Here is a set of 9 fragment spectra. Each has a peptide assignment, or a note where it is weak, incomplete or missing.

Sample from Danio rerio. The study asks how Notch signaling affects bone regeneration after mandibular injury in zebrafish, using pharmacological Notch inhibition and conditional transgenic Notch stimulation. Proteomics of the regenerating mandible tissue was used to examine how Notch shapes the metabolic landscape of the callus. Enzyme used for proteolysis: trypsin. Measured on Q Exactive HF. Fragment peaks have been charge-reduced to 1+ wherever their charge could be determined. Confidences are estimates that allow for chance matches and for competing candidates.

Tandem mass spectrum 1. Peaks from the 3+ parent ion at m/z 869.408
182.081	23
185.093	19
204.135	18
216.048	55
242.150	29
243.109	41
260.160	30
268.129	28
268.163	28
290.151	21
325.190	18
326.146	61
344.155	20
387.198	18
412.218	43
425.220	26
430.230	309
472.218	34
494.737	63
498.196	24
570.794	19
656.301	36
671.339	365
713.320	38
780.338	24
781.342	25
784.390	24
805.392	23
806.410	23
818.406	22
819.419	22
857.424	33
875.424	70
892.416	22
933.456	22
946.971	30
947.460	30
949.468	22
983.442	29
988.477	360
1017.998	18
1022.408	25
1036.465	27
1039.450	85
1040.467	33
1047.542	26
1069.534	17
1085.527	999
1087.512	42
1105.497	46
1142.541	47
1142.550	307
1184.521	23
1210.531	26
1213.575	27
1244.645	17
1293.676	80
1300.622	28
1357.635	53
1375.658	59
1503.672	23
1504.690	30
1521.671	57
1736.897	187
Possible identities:
1. GADGNTGPAGP[Oxidation]AGPLGSAGPP[Oxidation]GFP[Oxidation]GAP[Oxidation]GP[Oxidation]K (prob. 35%)
Neutral mass: 2605.202 Da
Matched peaks:
* 1085.527 = y11
* 671.339 = y7
* 988.477 = y10
* 430.230 = y4
* 1142.550 = y12
* 1039.450 = b13
* 875.424 = y9
* 494.737 = y10(2+)
* 1521.671 = b19
* 1357.635 = y15
* 412.218 = y4-18
* 1087.512 = y25-18(2+)
* 260.160 = y2
* 1504.690 = b19-17
* 242.150 = y2-18
* 268.129 = int(GPP[Oxidation])
* 1300.622 = y14
* 1213.575 = y13
* 1022.408 = b13-17
* 781.342 = b10-18 13C
* 780.338 = b10-18
* 498.196 = b6-18
* 784.390 = y17(2+)
* 1503.672 = b19-18
* 933.456 = y21(2+)
* 818.406 = y8
* 185.093 = int(P[Oxidation]A)

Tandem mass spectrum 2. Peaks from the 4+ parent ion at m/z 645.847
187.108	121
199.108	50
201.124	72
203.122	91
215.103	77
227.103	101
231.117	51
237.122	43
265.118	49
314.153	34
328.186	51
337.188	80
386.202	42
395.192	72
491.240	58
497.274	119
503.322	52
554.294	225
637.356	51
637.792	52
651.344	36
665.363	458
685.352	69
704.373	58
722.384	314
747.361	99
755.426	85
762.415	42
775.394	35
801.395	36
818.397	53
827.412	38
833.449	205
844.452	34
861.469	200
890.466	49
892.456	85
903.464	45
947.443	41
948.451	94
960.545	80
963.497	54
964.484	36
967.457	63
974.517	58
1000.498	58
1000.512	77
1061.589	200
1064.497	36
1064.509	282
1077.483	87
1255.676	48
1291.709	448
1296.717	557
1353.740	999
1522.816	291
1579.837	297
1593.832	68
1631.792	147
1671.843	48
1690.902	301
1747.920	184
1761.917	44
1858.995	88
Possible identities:
1. [Carbamidomethyl]-KAEPAPAPAPAPEPPKADAVDLSGVK (prob. 40%)
2. K[Carbamidomethyl]AEPAPAPAPAPEPPKADAVDLSGVK (prob. 30%)
3. KAE[Carbamidomethyl]PAPAPAPAPEPPKADAVDLSGVK (prob. 5%)
Neutral mass: 2579.359 Da
Matched peaks (best match):
* 1296.717 = y13
* 722.384 = b7
* 1690.902 = y17
* 1522.816 = y15
* 554.294 = b5
* 187.108 = y4-17(2+)
* 1858.995 = y19
* 337.188 = int(PAPA)
* 395.192 = int(EPAP)
* 1593.832 = y16
* 704.373 = b7-18
* 974.517 = y10
* 503.322 = y5
* 328.186 = int(VDL)
* 890.466 = b9
* 903.464 = y9
* 1761.917 = y18
* 386.202 = b3
* 651.344 = b6
* 775.394 = y24(3+)

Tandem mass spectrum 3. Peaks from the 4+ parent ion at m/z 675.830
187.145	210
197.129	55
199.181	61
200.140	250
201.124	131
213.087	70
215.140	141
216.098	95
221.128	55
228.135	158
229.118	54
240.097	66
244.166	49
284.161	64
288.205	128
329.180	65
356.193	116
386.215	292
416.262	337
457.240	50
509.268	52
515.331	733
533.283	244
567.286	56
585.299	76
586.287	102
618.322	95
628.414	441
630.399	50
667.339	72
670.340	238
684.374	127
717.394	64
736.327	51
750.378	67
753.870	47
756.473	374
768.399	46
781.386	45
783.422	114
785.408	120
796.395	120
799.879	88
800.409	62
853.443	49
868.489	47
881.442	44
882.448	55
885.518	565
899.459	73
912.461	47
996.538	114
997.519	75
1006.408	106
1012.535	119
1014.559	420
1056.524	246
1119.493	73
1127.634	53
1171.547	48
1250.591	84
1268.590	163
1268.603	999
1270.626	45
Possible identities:
1. ITFTNEEFLVTLPDGSEIHFPNR, carrying an aluminium ion in place of three protons (+23.958 Da) at an undetermined site (prob. 90%)
Neutral mass: 2699.291 Da
Matched peaks:
* 1268.603 = y11
* 386.215 = y3
* 1056.524 = y9
* 533.283 = y4
* 670.340 = y5
* 187.145 = a2
* 215.140 = b2
* 783.422 = y6
* 1006.408 = b8
* 586.287 = y10(2+)
* 1250.591 = y11-18
* 1119.493 = b9
* 197.129 = b2-18
* 1171.547 = y10
* 912.461 = y7

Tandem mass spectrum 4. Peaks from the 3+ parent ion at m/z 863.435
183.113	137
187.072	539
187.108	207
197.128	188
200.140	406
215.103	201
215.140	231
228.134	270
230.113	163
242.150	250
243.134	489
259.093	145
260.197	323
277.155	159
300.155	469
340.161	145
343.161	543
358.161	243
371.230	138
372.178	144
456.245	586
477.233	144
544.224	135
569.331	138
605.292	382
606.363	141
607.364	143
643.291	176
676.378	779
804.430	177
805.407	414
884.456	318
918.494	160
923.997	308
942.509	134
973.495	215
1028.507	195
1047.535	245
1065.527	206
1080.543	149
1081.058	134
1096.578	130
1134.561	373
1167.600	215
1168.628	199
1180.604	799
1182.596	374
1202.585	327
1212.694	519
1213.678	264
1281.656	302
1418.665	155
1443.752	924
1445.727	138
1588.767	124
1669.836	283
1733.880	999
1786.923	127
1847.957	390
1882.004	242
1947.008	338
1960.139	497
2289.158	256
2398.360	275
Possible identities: unassigned
Neutral mass: 2587.283 Da

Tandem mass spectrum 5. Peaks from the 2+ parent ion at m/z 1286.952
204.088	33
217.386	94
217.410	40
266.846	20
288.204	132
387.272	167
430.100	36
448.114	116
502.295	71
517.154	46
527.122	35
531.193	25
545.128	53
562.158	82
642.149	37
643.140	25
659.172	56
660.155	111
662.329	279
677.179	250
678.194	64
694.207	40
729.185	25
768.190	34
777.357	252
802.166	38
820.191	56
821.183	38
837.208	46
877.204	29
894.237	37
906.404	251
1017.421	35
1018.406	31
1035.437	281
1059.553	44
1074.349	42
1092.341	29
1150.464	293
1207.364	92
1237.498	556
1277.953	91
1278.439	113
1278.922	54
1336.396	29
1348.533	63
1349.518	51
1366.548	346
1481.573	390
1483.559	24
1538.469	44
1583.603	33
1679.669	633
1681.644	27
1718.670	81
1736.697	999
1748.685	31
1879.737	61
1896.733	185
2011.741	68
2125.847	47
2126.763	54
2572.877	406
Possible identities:
1. C[Carbamidomethyl]N[Deamidated]GDNDC[Carbamidomethyl]GPTDESDEEDC[Carbamidomethyl]DVIR (prob. 98%)
Calculated monoisotopic mass: 2571.8908 Da
Backbone bonds with an ion: 16 of 21
Neutral mass: 2571.889 Da
Matched peaks:
* 1736.697 = y15
* 1679.669 = y14
* 1237.498 = y10
* 1481.573 = y12
* 1366.548 = y11
* 1150.464 = y9
* 1035.437 = y8
* 662.329 = y5
* 777.357 = y6
* 906.404 = y7
* 677.179 = b6
* 1896.733 = y16
* 387.272 = y3
* 288.204 = y2
* 448.114 = b4
* 1278.439 = prec-17(2+)
* 660.155 = b6-17
* 1207.364 = b11
* 1277.953 = prec-18(2+)
* 562.158 = b5
* 1718.670 = y15-18
* 502.295 = y4
* 2011.741 = y17
* 1348.533 = y11-18
* 659.172 = b6-18
* 820.191 = b7-17
* 545.128 = b5-17
* 1349.518 = y11-17
* 837.208 = b7
* 1538.469 = b14
* 894.237 = b8
* 430.100 = b4-18
* 1017.421 = y8-18
* 1018.406 = y8-17
* 1092.341 = b10
* 877.204 = b8-17
* 1336.396 = b12

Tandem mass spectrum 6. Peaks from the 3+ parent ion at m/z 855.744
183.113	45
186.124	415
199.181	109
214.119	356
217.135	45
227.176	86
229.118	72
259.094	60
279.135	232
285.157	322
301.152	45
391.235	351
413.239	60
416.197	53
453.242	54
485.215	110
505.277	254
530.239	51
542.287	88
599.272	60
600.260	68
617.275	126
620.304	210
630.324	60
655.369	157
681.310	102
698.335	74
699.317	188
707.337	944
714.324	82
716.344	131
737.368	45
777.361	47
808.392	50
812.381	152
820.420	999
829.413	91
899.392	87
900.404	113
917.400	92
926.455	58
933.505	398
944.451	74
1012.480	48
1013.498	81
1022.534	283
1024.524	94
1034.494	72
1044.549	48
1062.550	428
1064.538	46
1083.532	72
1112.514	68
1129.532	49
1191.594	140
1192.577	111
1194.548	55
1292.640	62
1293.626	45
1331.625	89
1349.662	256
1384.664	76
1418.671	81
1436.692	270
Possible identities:
1. NVAMNSVIN[Deamidated]GQSGTEEIISDNPFK (prob. 98%)
Calculated monoisotopic mass: 2564.2064 Da
Backbone bonds with an ion: 18 of 23
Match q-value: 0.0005
Neutral mass: 2564.210 Da
Matched peaks:
* 820.420 = y7
* 707.337 = y6
* 1062.550 = y9
* 186.124 = a2
* 933.505 = y8
* 214.119 = b2
* 391.235 = y3
* 285.157 = b3
* 1436.692 = y13
* 1349.662 = y12
* 505.277 = y4
* 620.304 = y5
* 699.317 = b7-17
* 1191.594 = y10
* 716.344 = b7
* 617.275 = b6
* 199.181 = int(II-28)
* 227.176 = int(II)
* 1418.671 = y13-18
* 698.335 = b7-18
* 944.451 = b9
* 229.118 = int(IN[Deamidated])
* 1112.514 = b11-17
* 1292.640 = y11
* 259.094 = int(EE)
* 416.197 = b4
* 530.239 = b5
* 1129.532 = b11
* 301.152 = int(NSV)

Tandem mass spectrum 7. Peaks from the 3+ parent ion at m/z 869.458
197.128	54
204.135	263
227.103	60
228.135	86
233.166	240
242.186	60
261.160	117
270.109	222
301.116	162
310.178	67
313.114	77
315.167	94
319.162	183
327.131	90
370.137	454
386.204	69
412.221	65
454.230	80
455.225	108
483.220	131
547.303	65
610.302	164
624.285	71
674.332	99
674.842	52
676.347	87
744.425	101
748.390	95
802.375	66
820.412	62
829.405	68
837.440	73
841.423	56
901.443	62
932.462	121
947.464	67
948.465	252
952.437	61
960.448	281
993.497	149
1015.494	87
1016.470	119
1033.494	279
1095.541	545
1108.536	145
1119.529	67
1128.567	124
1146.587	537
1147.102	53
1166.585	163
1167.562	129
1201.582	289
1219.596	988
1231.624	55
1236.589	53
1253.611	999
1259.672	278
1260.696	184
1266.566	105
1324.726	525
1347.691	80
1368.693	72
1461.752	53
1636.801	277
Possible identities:
1. KGEPFEMLTIIKPEGYQVQVN[Deamidated]GK (prob. 90%)
Calculated monoisotopic mass: 2605.3462 Da
Backbone bonds with an ion: 10 of 22
Neutral mass: 2605.352 Da
Matched peaks:
* 1219.596 = y11
* 1146.587 = b10
* 1201.582 = y11-18
* 1033.494 = b9
* 1259.672 = b11
* 204.135 = y2
* 319.162 = y3
* 610.302 = y11(2+)
* 993.497 = y9
* 1128.567 = b10-18
* 932.462 = b8
* 1016.470 = b9-17
* 315.167 = b3
* 1015.494 = b9-18
* 1347.691 = y12
* 412.221 = b4

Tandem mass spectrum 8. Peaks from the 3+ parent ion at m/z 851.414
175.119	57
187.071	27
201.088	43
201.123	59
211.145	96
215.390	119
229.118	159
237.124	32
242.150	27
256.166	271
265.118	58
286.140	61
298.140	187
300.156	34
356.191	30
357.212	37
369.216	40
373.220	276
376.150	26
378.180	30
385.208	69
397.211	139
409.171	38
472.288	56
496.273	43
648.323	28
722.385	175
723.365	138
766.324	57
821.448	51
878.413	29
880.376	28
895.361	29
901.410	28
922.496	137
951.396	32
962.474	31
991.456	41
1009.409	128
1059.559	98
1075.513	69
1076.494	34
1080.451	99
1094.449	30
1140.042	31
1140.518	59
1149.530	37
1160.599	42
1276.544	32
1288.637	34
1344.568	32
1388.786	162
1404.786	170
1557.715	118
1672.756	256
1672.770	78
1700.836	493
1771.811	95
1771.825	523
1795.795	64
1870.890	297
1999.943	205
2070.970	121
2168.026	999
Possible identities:
1. GVVEPAEVVDN[Ammonia-loss]GDQTHTVSYVPTR (prob. 55%)
2. GVVEPAEVVDNGDQ[Ammonia-loss]THTVSYVPTR (prob. 20%)
Neutral mass: 2551.220 Da
Matched peaks (best match):
* 2168.026 = y20
* 1771.825 = y16
* 1870.890 = y17
* 373.220 = y3
* 256.166 = b3
* 1672.756 = y15
* 1999.943 = y18
* 298.140 = int(EPA)
* 722.385 = y6
* 229.118 = int(VE)
* 397.211 = int(VEPA)
* 922.496 = y8
* 2070.970 = y19
* 1557.715 = y14
* 1059.559 = y9
* 385.208 = b4
* 1140.518 = y21-17(2+)
* 201.123 = int(TV)
* 175.119 = y1
* 472.288 = y4
* 821.448 = y7
* 496.273 = int(PAEVV)
* 201.088 = int(AE)
* 1160.599 = y10
* 991.456 = y18-18(2+)
* 357.212 = a4
* 1149.530 = b12
* 300.156 = int(AEV)
* 1140.042 = y21-18(2+)
* 356.191 = y3-17

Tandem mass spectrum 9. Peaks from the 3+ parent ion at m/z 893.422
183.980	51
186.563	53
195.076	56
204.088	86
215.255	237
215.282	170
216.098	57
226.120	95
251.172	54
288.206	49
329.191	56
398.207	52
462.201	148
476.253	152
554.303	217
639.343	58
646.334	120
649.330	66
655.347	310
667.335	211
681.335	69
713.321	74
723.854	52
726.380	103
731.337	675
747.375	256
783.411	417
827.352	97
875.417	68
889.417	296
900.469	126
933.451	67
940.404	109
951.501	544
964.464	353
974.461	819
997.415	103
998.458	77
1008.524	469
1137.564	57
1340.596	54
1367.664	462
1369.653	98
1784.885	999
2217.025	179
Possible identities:
1. GLSGM[Oxidation]P[Oxidation]GVP[Oxidation]GPP[Oxidation]GTSGEQGPAGATGPAGPR (prob. 35%)
Neutral mass: 2677.244 Da
Matched peaks:
* 974.461 = y22(2+)
* 731.337 = b8
* 951.501 = y11
* 1008.524 = y12
* 783.411 = y9
* 655.347 = y7
* 889.417 = y20(2+)
* 554.303 = y6
* 667.335 = b8-64
* 2217.025 = y25
* 476.253 = y11(2+)
* 462.201 = b5
* 726.380 = y8
* 226.120 = int(GPA)
* 998.458 = b11
* 713.321 = b8-18
* 329.191 = y3